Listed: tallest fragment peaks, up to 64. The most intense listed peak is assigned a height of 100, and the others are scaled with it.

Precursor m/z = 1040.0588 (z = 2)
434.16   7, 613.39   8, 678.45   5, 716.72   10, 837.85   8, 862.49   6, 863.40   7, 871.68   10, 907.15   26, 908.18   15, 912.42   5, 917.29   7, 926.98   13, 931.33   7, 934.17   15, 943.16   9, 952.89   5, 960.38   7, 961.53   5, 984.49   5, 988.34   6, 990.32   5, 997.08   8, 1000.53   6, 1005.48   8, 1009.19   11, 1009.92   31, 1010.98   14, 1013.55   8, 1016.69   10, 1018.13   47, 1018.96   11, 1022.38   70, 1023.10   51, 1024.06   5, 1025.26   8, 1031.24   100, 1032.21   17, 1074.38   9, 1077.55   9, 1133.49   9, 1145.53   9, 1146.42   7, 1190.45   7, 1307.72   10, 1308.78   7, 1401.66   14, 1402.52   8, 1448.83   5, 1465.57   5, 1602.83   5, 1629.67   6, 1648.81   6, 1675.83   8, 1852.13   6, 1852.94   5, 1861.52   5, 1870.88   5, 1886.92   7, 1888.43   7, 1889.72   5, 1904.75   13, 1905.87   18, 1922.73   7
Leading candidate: RAHLTVGQAAAGGSGNLLTER, secure, 99%
Precursor mass error: +2.4 ppm
Explained intensity: 36%
Cleavages seen: 11 of 20
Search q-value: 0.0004
Taxon: Homo sapiens
Measured neutral mass: 2078.103 Da
Residues whose order the peaks leave open: H3-V6, G7-Q8, A11-G12, S14-N16, T19-E20
Explained peaks:
434.16   7 "?", 613.39   8 "y5-H2O+", 678.45   5 "b6+", 716.72   10 "?", 837.85   8 "b18++", 862.49   6 "?", 863.40   7 "b8+", 871.68   10 "?", 907.15   26 "?", 908.18   15 "?", 912.42   5 "?", 917.29   7 "b9-NH3+", 926.98   13 "y19++", 931.33   7 "?", 934.17   15 "b9+", 943.16   9 "?", 952.89   5 "?", 960.38   7 "?", 961.53   5 "?", 984.49   5 "?", 988.34   6 "b10-NH3+", 990.32   5 "?", 997.08   8 "?", 1000.53   6 "?", 1005.48   8 "b10+", 1009.19   11 "?", 1009.92   31 "?", 1010.98   14 "?", 1013.55   8 "?", 1016.69   10 "?", 1018.13   47 "?", 1018.96   11 "?", 1022.38   70 "?", 1023.10   51 "?", 1024.06   5 "?", 1025.26   8 "?", 1031.24   100 "prec-H2O++", 1032.21   17 "?", 1074.38   9 "y11+", 1077.55   9 "?", 1133.49   9 "b12+", 1145.53   9 "y12+", 1146.42   7 "y12+ 13C", 1190.45   7 "b13+", 1307.72   10 "?", 1308.78   7 "?", 1401.66   14 "y15+", 1402.52   8 "y15+ 13C", 1448.83   5 "b16+", 1465.57   5 "?", 1602.83   5 "?", 1629.67   6 "?", 1648.81   6 "?", 1675.83   8 "?", 1852.13   6 "?", 1852.94   5 "?", 1861.52   5 "?", 1870.88   5 "?", 1886.92   7 "b20-H2O+", 1888.43   7 "?", 1889.72   5 "?", 1904.75   13 "b20+", 1905.87   18 "y20-NH3+", 1922.73   7 "y20+"

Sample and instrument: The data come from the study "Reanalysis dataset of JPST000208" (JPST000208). organism=Homo sapiens. The sample: material: cultured cells; health: colorectal cancer; mixed cell lines: SW480 (non-metastatic) and SW620 (metastatic). Proteins were digested with trypsin. Measured on LTQ Orbitrap Velos. Fragment tolerance: 0.5 m/z.